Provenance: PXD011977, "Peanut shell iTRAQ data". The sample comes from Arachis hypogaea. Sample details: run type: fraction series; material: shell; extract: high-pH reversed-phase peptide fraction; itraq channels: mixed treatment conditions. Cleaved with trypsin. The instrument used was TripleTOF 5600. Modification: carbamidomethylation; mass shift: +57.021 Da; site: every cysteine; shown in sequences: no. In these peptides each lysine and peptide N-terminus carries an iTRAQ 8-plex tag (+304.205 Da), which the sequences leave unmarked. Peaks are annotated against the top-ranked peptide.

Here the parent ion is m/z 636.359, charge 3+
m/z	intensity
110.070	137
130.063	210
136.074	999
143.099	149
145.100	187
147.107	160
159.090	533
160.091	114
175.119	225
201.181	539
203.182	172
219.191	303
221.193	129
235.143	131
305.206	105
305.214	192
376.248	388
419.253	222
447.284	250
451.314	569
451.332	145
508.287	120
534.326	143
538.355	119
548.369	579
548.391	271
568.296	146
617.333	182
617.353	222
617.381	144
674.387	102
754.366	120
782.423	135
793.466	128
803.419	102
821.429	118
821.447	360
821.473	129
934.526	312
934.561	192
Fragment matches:
451.314  y1
548.369  y2
376.248  b1
447.284  b2
821.447  b5
934.526  b6
793.466  y4-NH3
617.353  b4-H2O
136.074  immonium Y
159.090  immonium W
305.214  whole tag
Rank 1: AASTWLYVYPK
Certainty: 0.99
Molecular formula: C78[13C]14H139N19[15N]2O22 | Monoisotopic mass: 1906.0814 Da | Intensity explained: 48% | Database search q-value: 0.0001 | Order taken from the database: S3-W5, Y7-Y9